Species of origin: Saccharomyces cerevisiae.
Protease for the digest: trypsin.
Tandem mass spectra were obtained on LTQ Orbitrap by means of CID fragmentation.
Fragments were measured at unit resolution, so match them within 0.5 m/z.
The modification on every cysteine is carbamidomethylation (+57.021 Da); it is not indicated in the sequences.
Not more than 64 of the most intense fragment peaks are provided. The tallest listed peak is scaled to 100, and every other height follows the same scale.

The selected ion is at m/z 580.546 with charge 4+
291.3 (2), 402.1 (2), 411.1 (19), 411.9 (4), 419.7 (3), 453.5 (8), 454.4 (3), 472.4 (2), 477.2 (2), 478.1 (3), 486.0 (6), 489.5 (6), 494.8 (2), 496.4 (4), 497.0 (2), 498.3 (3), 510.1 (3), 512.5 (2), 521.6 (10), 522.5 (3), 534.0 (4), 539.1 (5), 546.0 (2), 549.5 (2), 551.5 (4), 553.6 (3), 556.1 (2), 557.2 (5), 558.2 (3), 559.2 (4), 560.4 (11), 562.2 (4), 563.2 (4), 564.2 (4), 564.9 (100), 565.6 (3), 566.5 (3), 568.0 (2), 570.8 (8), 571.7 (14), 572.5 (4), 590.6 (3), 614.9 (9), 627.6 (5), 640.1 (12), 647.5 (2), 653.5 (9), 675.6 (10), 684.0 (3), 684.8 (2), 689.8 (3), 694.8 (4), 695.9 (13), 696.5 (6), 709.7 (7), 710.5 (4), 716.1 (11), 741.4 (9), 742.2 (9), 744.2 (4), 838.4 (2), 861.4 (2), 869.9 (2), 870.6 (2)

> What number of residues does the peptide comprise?
19 residues in total.

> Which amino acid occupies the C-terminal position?
Residue: arginine (R).

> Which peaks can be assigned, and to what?
695.9 is y17^3 | 640.1 is y10^2 | 716.1 is b18^3 | 675.6 is y11^2 | 521.6 is b9^2 | 614.9 is y15^3 | 741.4 is b13^2 | 570.8 is b10^2 | 478.1 is b4 | 838.4 is y6

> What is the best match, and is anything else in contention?
SM[Oxidation]KDRAQHAVILDQEKYDR
Match probability: 0.98

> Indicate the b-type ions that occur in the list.
b4, b9, b10, b13 and b18.